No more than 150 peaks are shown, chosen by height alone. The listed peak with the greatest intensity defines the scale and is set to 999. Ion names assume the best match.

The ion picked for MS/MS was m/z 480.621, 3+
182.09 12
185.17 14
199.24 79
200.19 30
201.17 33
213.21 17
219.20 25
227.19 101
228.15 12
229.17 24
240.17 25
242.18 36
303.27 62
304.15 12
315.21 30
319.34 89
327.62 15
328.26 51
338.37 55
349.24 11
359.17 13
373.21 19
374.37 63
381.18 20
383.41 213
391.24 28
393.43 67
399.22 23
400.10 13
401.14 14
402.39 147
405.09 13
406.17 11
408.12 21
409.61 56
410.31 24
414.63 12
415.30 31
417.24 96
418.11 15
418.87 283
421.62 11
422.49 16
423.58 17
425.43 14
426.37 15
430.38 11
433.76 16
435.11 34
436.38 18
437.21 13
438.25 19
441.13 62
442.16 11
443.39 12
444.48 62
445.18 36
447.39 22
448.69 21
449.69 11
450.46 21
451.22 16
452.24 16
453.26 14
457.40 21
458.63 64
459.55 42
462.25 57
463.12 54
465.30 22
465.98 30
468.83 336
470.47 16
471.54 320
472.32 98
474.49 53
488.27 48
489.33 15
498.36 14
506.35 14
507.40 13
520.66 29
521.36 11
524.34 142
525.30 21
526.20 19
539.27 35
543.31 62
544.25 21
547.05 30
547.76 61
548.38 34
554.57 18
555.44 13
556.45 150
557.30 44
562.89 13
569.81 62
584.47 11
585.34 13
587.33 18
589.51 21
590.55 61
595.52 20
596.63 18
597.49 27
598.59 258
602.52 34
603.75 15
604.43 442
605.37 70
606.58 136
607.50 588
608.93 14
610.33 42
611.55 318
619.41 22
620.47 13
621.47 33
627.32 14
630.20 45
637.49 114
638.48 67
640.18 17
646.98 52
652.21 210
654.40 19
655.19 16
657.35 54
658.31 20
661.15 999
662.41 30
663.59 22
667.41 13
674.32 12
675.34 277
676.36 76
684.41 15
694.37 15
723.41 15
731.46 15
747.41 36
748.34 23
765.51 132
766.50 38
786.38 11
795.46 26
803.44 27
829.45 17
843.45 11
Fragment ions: 199.24 is a2, 219.20 is y2, 227.19 is b2, 319.34 is b6++, 328.26 is b3, 383.41 is b7++, 402.39 is y8++, 418.87 is b8++, 524.34 is b5, 525.30 is b5 M+1, 598.59 is y12-H2O++, 604.43 is y6, 605.37 is y6 M+1, 607.50 is y12++, 611.55 is b12++, 619.41 is b6-H2O, 637.49 is b6, 661.15 is b13++, 675.34 is y7, 676.36 is y7 M+1, 765.51 is b7, 766.50 is b7 M+1, 803.44 is y8
Best match: LITPVLQAGKAEVT [firm]
Theoretical neutral mass: 1438.8395 Da
Share of listed intensity explained: 50%
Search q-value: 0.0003
Protein match: Lysosomal alpha-glucosidase (GAA, P10253)
Neutral mass: 1438.841 Da
Residues the ladder does not order: P4-V5, G9-E12

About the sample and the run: Species of origin: Homo sapiens. Experimental condition: method: Orbitrap Fusion Lumos, chymotrypsin digest, CID. Protein cleavage by chymotrypsin. These are CID spectra. Fragments were measured at unit resolution, so match them within 0.5 m/z.